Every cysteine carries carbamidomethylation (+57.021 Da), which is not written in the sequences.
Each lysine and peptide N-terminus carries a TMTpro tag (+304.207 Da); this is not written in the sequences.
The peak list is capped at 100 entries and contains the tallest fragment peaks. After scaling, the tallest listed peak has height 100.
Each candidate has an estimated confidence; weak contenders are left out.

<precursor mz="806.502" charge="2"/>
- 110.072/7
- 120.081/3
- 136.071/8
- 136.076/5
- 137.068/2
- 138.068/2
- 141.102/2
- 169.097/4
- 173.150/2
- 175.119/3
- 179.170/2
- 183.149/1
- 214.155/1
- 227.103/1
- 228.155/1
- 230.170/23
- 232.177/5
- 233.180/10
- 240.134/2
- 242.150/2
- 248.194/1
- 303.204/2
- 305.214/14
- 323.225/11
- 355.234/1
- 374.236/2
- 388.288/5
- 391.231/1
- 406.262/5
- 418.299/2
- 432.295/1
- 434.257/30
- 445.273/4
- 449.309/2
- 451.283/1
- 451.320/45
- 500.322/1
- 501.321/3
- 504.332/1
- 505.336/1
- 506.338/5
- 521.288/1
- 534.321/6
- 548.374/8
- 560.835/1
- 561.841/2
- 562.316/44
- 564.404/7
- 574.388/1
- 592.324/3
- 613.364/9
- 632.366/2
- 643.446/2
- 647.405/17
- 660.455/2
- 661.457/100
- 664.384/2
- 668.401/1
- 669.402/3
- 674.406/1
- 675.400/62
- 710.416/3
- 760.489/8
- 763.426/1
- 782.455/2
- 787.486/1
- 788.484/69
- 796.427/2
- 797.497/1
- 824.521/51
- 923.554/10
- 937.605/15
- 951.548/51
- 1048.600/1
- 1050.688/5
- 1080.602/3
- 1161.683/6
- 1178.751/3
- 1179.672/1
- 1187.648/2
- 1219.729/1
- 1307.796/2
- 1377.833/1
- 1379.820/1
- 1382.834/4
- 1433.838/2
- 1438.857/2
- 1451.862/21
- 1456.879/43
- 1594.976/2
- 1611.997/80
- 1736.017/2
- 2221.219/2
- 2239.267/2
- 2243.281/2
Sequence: EQIIYPLK
Certainty: very high
Not ruled out: -
Modifications: only the fixed ones
Calculated mass: 1610.9893 Da
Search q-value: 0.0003
Species: Python bivittatus
Measured neutral mass: 1610.989 Da
Residues the ladder does not order: none
Peak labels:
- Y immonium, 136.076
- int(QI-CO), 214.155
- int(QI), 242.150
- intact tag, 305.214
- int(QII), 355.234
- a1, 406.262
- b1, 434.257
- y1, 451.320
- a2, 534.321
- b2, 562.316
- y2, 564.404
- y3-H2O, 643.446
- a3, 647.405
- y3, 661.457
- b3, 675.400
- a4, 760.489
- b4, 788.484
- precursor-H2O++, 797.497
- y4, 824.521
- a5, 923.554
- y5, 937.605
- b5, 951.548
- b6, 1048.600
- y6, 1050.688
- b7, 1161.683
- y7, 1178.751
- precursor, 1611.997

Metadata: This one is from Python bivittatus. The sample: material: heart ventricle tissue; mixed: pooled feeding timepoints (TMT multiplex). The peptides result from digestion with trypsin. Recorded on Q Exactive HF-X. Fragment m/z values are singly charged equivalents where a charge could be assigned, and as recorded otherwise.